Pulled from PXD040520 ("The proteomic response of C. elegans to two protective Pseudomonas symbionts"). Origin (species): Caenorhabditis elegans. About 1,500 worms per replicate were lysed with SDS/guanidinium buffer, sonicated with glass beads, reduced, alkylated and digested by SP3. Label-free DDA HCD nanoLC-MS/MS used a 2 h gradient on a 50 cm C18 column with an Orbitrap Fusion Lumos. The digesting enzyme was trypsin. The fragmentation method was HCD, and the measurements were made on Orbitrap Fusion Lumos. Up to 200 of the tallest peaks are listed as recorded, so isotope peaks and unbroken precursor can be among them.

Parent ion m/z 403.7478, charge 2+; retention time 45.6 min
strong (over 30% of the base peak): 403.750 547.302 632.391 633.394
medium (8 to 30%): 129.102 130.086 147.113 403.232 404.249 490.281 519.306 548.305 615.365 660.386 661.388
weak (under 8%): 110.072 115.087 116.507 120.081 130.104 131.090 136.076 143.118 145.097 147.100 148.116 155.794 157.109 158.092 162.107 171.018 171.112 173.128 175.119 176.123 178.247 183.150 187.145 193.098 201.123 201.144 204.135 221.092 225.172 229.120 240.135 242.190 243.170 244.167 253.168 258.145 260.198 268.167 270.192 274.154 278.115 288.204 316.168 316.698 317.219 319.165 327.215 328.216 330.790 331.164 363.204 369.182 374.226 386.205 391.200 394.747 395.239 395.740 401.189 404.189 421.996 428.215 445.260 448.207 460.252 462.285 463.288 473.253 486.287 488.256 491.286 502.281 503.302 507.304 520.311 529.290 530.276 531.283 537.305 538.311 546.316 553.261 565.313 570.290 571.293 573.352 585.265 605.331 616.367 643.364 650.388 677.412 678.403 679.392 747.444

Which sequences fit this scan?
{"RIGYGIK": "99%"}

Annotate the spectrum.
129.102: y1-H2O, 130.086: y1-NH3, 130.104: y1-H2O M+1, 131.090: y1-NH3 M+1, 136.076: immonium Y, 143.118: internal-IG-CO, 147.113: y1, 148.116: y1 M+1, 171.112: internal-IG, 193.098: internal-GY-CO, 221.092: internal-GY, 242.190: y2-H2O, 243.170: y2-NH3, 253.168: b2-NH3, 260.198: y2, 270.192: b2, 274.154: b5(2+), 278.115: internal-GYG, 317.219: y3, 327.215: b3, 328.216: b3 M+1, 391.200: internal-IGYG, 394.747: precursor-H2O(2+), 395.239: precursor-NH3(2+), 395.740: precursor-NH3(2+) M+1, 403.750: precursor(2+), 404.249: precursor(2+) M+1, 462.285: a4, 463.288: a4 M+1, 473.253: b4-NH3, 490.281: b4, 491.286: b4 M+1, 519.306: a5, 520.311: a5 M+1, 529.290: b5-H2O, 530.276: b5-NH3, 531.283: b5-NH3 M+1, 537.305: y5, 538.311: y5 M+1, 547.302: b5, 548.305: b5 M+1, 632.391: a6, 633.394: a6 M+1, 643.364: b6-NH3, 650.388: y6, 660.386: b6, 661.388: b6 M+1

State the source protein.
Major sperm protein 32 (msp-32, P53018), residues 104 to 110; the same sequence is also encoded elsewhere (other genes: 13).

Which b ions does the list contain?
b2, b3, b4, b5 and b6.

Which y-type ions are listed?
y1, y2, y3, y5 and y6.